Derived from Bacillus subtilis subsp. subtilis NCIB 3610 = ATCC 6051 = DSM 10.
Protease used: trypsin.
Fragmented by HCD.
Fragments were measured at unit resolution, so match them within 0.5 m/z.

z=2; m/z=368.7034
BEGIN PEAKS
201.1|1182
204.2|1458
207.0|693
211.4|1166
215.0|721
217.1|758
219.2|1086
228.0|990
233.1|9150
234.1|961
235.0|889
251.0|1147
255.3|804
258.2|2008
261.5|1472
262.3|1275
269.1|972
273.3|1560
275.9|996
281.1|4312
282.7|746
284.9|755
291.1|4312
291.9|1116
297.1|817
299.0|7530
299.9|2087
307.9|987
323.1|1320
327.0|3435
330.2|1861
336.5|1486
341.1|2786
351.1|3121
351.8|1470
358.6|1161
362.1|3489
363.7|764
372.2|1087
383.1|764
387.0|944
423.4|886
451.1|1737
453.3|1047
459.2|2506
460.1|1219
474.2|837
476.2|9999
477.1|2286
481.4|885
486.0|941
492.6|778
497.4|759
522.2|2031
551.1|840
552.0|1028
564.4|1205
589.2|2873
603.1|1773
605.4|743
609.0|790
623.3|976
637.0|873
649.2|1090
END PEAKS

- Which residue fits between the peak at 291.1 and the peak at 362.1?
  The spacing of 71.0 matches alanine (A), whose residue mass is 71.0.

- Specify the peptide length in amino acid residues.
  The peptide is 7 residues long.

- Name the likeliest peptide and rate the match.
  {"FLNASGK": 0.98}

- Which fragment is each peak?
  y2 204.2, a2 233.1, y3 291.1, y4 362.1, y5 476.2, y5 13C 477.1, y6 589.2